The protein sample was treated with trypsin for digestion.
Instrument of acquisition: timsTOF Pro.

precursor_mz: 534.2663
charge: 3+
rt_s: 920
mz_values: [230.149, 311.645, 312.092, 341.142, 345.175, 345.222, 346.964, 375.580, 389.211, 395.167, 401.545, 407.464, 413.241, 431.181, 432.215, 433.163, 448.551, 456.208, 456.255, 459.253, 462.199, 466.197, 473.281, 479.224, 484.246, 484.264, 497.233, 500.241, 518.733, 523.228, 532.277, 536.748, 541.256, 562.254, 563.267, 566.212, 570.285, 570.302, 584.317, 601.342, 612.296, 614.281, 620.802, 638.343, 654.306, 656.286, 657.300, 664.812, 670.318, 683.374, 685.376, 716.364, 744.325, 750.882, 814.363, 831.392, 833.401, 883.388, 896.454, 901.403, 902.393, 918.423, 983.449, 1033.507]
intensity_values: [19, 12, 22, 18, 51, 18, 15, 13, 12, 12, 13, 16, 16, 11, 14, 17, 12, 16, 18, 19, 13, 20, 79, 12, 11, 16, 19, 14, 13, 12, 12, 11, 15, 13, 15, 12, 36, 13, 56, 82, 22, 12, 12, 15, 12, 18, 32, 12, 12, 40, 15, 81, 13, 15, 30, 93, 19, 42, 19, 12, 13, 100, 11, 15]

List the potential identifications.
TKDPQLSDDQQAVR - firm

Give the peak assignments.
230.149 -> b2+; 341.142 -> internal-DPQ; 345.175 -> b3+; 345.222 -> y3+; 456.255 -> y4-NH3+; 473.281 -> y4+; 541.256 -> internal-PQLSD; 570.285 -> b5+; 584.317 -> y5-NH3+; 601.342 -> y5+; 656.286 -> internal-PQLSDD; 683.374 -> b6+; 716.364 -> y6+; 814.363 -> y7-NH3+; 831.392 -> y7+; 901.403 -> y8-NH3+; 918.423 -> y8+

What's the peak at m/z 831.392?
Identity of m/z 831.392: y7+ - the last 7 residues (DDQQAVR), charge 1+.

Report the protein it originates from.
Complement C3-like (LOC113049706, A0A6P6K764, Carassius auratus), residues 420 to 433.